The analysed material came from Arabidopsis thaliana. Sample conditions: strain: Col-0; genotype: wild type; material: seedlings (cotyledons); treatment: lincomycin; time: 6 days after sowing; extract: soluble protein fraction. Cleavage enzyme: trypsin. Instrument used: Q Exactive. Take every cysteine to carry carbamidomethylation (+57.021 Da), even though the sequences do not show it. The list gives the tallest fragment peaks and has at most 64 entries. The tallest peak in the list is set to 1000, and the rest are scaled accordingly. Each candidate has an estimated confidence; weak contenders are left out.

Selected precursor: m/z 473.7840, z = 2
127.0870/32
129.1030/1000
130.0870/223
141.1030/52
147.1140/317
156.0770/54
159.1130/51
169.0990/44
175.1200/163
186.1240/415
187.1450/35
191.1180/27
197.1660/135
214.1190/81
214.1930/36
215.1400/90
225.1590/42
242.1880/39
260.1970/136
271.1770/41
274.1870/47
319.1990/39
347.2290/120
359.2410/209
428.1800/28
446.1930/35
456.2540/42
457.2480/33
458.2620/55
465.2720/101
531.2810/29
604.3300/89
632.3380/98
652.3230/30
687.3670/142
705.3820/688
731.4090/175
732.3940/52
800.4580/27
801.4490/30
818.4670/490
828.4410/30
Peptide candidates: {"KLTEQSLK": "99%"}
Molecular formula: C41H75N11O14; Protein's organism: Arabidopsis thaliana; Measured neutral mass: 945.553 Da
Fragment annotation:
127.0870/32 ?
129.1030/1000 y1-H2O
130.0870/223 y1-NH3
141.1030/52 ?
147.1140/317 y1
156.0770/54 ?
159.1130/51 ?
169.0990/44 ?
175.1200/163 ?
186.1240/415 ?
187.1450/35 int. LT-CO
191.1180/27 ?
197.1660/135 ?
214.1190/81 ?
214.1930/36 a2
215.1400/90 int. LT
225.1590/42 b2-NH3
242.1880/39 b2
260.1970/136 y2
271.1770/41 ?
274.1870/47 ?
319.1990/39 ?
347.2290/120 y3
359.2410/209 ?
428.1800/28 ?
446.1930/35 int. TEQS
456.2540/42 ?
457.2480/33 ?
458.2620/55 y4-NH3
465.2720/101 parent-NH3²⁺
531.2810/29 ?
604.3300/89 y5
632.3380/98 ?
652.3230/30 ?
687.3670/142 b6
705.3820/688 y6
731.4090/175 ?
732.3940/52 ?
800.4580/27 b7
801.4490/30 y7-NH3
818.4670/490 y7
828.4410/30 ?